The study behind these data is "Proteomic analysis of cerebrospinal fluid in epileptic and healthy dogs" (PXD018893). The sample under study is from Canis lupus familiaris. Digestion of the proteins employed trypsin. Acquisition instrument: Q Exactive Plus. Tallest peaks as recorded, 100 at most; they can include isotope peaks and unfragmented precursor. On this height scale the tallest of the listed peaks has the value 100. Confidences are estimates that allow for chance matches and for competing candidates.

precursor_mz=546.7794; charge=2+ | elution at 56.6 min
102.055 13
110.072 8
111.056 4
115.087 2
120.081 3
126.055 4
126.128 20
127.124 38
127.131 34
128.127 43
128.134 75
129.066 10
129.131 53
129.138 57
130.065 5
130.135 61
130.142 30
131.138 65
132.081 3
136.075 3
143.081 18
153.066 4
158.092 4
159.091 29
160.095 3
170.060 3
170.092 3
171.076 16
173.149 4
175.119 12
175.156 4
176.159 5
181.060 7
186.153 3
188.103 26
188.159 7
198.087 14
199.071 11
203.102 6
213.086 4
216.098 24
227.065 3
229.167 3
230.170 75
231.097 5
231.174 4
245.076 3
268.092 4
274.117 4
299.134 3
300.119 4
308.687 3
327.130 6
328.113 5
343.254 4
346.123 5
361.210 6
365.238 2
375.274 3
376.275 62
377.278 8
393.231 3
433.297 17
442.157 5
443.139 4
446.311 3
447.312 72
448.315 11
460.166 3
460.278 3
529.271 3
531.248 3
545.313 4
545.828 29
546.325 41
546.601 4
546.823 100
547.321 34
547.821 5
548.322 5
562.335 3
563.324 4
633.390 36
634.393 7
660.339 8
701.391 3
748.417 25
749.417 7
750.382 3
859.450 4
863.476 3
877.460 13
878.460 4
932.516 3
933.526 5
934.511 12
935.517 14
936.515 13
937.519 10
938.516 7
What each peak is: 376.275 = y1 +K[TMT6plex], 447.312 = y2 +A, 633.390 = y3 +W, 748.417 = y4 +D, 877.460 = y5 +E, 216.098 = b2 +NT, 460.166 = b4 +ED, 859.450 = y5-H2O, 198.087 = b2-H2O, 199.071 = b2-NH3, 327.130 = b3-H2O, 328.113 = b3-NH3, 442.157 = b4-H2O, 443.139 = b4-NH3, 188.103 = a2, 203.102 = internal TE-CO, 213.086 = internal TE-H2O, 227.065 = internal ED-H2O, 231.097 = internal TE, 245.076 = internal ED, 346.123 = internal TED, 102.055 = imm(E), 159.091 = imm(W), 230.170 = tag ion, 126.128 = reporter, 127.124 = reporter, 127.131 = reporter, 128.127 = reporter, 128.134 = reporter, 129.131 = reporter, 129.138 = reporter, 130.135 = reporter, 130.142 = reporter, 131.138 = reporter, 160.095 = imm(W) isotope, 231.174 = tag ion isotope, 377.278 = y1 isotope, 448.315 = y2 isotope, 634.393 = y3 isotope, 749.417 = y4 isotope, 878.460 = y5 isotope
Sequence: NTEDWAK[TMT6plex], 0.98
Order taken from the database: N1-T2